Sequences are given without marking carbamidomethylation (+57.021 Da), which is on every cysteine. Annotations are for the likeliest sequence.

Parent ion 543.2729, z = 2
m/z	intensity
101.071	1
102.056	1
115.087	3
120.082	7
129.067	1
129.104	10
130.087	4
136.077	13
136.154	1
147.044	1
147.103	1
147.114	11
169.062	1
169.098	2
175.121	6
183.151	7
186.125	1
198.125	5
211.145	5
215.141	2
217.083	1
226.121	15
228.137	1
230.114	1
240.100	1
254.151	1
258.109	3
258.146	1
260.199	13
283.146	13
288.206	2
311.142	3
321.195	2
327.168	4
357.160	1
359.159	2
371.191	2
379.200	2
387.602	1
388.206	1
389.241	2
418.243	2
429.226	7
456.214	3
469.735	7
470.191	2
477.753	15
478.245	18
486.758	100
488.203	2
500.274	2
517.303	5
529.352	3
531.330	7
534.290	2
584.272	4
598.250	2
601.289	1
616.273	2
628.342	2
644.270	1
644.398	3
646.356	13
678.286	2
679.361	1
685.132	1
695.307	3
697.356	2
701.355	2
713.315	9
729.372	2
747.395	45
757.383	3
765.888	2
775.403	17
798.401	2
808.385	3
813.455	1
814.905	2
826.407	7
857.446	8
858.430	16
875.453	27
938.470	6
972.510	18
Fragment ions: y1 = 175.121; y3 = 418.243; y4 = 531.330; y5 = 646.356; y6 = 775.403; y6(2+) = 388.206; y7 = 938.470; y7(2+) = 469.735; b2 = 311.142; b7(2+) = 456.214; y5-18 = 628.342; y6-18 = 757.383; y6-18(2+) = 379.200; a2 = 283.146; F immonium = 120.082; Y immonium = 136.077
Proposed peptide: FYQ(+0.98)DLKDR - firm
Modified residues: deamidation on Q3
Formula: C49H72N12O16
Precursor mass error: +11.3 ppm
Bonds covered: 6 of 7
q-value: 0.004
Protein: Mesencephalic astrocyte-derived neurotrophic factor (MANF, P55145)
Protein positions: 40-47
Observed mass: 1084.531 Da
Residues whose order the peaks leave open: K6-D7

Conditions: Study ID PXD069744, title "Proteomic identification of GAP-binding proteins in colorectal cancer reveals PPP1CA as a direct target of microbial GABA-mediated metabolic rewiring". Species: Homo sapiens. Recorded for this sample: strain: RKO; material: cell lysate; health: colorectal cancer; treatment: vehicle (DMSO). Proteins were proteolysed with trypsin. Fragmentation by HCD; spectra measured on Orbitrap Fusion Lumos.